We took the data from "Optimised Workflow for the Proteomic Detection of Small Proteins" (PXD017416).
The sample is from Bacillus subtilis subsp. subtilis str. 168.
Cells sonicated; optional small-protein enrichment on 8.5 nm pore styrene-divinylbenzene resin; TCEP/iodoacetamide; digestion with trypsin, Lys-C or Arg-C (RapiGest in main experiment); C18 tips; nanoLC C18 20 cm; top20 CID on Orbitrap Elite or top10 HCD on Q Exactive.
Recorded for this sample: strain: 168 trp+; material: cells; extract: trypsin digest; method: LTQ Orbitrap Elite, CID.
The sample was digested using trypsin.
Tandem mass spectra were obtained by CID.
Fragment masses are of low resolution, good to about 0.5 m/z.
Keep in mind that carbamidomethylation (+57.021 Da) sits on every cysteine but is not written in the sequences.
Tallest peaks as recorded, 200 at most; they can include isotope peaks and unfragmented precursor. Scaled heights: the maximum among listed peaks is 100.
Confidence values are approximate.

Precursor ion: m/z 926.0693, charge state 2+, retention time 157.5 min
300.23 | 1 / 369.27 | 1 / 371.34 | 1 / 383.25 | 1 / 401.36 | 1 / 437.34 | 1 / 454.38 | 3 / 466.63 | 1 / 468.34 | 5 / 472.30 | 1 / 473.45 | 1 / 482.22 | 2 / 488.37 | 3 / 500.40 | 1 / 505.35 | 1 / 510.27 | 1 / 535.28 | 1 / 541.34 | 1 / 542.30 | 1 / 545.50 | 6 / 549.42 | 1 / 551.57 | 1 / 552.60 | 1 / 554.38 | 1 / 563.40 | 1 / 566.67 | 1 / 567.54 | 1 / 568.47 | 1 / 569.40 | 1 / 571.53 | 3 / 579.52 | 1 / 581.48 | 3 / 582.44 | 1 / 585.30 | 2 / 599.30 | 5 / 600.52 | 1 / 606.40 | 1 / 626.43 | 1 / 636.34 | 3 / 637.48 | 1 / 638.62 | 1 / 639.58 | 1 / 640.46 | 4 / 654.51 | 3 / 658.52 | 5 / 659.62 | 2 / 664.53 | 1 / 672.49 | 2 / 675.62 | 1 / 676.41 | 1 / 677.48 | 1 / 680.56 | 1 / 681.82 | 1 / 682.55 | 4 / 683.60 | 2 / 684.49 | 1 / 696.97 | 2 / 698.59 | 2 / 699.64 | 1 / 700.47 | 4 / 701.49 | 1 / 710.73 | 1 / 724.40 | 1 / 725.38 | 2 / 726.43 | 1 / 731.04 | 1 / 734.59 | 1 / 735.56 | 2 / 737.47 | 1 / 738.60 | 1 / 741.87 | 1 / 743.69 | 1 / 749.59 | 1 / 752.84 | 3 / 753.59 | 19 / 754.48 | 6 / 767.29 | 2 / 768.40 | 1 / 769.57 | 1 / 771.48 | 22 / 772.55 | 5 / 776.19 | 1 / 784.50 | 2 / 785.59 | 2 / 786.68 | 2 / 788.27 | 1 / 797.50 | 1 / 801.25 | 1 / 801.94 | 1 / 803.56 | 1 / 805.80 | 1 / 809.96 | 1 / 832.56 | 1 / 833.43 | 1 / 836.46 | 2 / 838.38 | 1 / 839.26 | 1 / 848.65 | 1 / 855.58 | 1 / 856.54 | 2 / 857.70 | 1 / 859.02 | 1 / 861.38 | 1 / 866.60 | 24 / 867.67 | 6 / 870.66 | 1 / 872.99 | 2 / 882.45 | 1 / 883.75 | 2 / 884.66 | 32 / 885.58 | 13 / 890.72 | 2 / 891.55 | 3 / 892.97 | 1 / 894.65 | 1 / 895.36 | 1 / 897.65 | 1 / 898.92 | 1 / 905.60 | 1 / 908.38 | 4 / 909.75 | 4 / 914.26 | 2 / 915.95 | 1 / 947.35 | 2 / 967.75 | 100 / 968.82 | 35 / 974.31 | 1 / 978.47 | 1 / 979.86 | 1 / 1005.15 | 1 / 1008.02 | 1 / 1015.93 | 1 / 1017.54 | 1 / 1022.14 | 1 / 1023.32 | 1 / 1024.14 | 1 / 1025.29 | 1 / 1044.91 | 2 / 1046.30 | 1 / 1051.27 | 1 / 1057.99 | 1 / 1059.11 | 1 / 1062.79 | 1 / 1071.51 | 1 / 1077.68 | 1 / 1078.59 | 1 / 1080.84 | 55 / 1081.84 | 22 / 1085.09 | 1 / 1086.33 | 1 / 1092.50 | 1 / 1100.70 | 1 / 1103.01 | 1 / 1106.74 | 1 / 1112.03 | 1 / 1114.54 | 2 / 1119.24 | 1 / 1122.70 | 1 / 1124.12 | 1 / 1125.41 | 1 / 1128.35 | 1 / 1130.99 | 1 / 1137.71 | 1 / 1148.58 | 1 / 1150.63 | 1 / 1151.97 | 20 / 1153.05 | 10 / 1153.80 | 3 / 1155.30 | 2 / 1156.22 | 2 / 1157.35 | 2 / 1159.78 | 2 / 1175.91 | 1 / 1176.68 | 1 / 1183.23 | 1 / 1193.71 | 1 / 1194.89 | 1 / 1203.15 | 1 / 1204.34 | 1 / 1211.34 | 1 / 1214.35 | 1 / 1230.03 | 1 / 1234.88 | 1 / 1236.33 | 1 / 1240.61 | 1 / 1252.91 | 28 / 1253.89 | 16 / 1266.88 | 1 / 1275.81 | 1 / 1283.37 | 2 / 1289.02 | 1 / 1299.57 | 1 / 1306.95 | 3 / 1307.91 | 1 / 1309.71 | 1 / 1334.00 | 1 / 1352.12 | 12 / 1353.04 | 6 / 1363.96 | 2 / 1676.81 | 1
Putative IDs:
* GEISLVTAIPVILGSLLR (99%)
Formula: C85H151N21O24
Share of listed intensity explained: 67%
Bond coverage: 8 of 17
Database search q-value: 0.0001
Source protein: Nitrite extrusion protein (narK, P46907)
Location: 42-59
Species: Bacillus subtilis
Neutral mass: 1850.124 Da
Peak identities: 488.37 = y4, 545.50 = y5, 571.53 = a6, 581.48 = b6-H2O, 582.44 = b6-H2O iso1, 640.46 = y6-H2O, 658.52 = y6, 659.62 = y6 iso1, 672.49 = a7, 682.55 = b7-H2O, 683.60 = b7-H2O iso1, 700.47 = b7, 701.49 = b7 iso1, 753.59 = y7-H2O or b8-H2O, 771.48 = b8 or y7, 866.60 = b9-H2O, 867.67 = b9-H2O iso1, 884.66 = b9, 885.58 = b9 iso1, 967.75 = y9, 968.82 = y9 iso1, 1080.84 = y10, 1081.84 = y10 iso1, 1151.97 = y11, 1153.05 = y11 iso1, 1252.91 = y12, 1253.89 = y12 iso1, 1306.95 = b13, 1307.91 = b13 iso1, 1352.12 = y13, 1353.04 = y13 iso1